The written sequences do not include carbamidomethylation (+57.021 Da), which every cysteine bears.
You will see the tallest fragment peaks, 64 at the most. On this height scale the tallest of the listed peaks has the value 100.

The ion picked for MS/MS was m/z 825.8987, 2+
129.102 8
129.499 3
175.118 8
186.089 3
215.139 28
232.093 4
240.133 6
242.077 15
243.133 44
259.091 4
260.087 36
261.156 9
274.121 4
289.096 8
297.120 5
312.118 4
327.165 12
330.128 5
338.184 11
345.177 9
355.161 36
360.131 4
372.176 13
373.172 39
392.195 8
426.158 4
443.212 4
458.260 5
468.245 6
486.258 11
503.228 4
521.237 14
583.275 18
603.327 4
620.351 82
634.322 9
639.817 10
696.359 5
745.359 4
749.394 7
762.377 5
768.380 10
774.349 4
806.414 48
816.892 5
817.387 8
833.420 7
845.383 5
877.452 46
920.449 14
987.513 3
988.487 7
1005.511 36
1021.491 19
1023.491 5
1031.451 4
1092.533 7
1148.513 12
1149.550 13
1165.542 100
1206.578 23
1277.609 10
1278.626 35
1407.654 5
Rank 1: DGSLICQAGEPGKYR (secure, 99%)
Modified residues: only the fixed ones | Calculated monoisotopic mass: 1649.7832 Da | Mass error: -0.2 ppm | Backbone bonds with an ion: 11 of 14 | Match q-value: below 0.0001 | Source protein: Myomesin 2 (Myom2, Q14BI5) | Order taken from the database: G2-S3, P11-K13
Fragment matches:
129.102 8 "unknown"
129.499 3 "unknown"
175.118 8 "y1+"
186.089 3 "unknown"
215.139 28 "unknown"
232.093 4 "a3+"
240.133 6 "unknown"
242.077 15 "b3-H2O+"
243.133 44 "unknown"
259.091 4 "unknown"
260.087 36 "b3+"
261.156 9 "unknown"
274.121 4 "IC internal"
289.096 8 "CQ internal"
297.120 5 "unknown"
312.118 4 "unknown"
327.165 12 "unknown"
330.128 5 "unknown"
338.184 11 "y2+"
345.177 9 "a4+"
355.161 36 "b4-H2O+"
360.131 4 "CQA internal"
372.176 13 "unknown"
373.172 39 "b4+"
392.195 8 "unknown"
426.158 4 "unknown"
443.212 4 "unknown"
458.260 5 "a5+"
468.245 6 "b5-H2O+"
486.258 11 "b5+"
503.228 4 "unknown"
521.237 14 "unknown"
583.275 18 "y10++"
603.327 4 "y5-NH3+"
620.351 82 "y5+"
634.322 9 "unknown"
639.817 10 "y11++"
696.359 5 "y12++"
745.359 4 "unknown"
749.394 7 "y6+"
762.377 5 "unknown"
768.380 10 "y14++"
774.349 4 "b7+"
806.414 48 "y7+"
816.892 5 "parent-H2O++"
817.387 8 "parent-NH3++"
833.420 7 "unknown"
845.383 5 "b8+"
877.452 46 "y8+"
920.449 14 "unknown"
987.513 3 "unknown"
988.487 7 "y9-NH3+"
1005.511 36 "y9+"
1021.491 19 "unknown"
1023.491 5 "unknown"
1031.451 4 "b10+"
1092.533 7 "unknown"
1148.513 12 "y10-NH3+"
1149.550 13 "unknown"
1165.542 100 "y10+"
1206.578 23 "unknown"
1277.609 10 "unknown"
1278.626 35 "y11+"
1407.654 5 "unknown"
Probable co-eluting peptide: LEEAGGATSAQIEMNK (2+), giving b2+ = 243.133, y2+ = 261.156, b3+ = 372.176, y3+ = 392.195, b4+ = 443.212, y4+ = 521.237, y5+ = 634.322, y6+ = 762.377, y7+ = 833.420, y8+ = 920.449, y10+ = 1092.533, y11+ = 1149.550, y12+ = 1206.578, y13+ = 1277.609

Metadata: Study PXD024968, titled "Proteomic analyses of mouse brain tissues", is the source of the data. Organism: Mus musculus. The proteins underwent trypsin digestion. For these measurements the instrument was Q Exactive HF and fragmentation was done by HCD.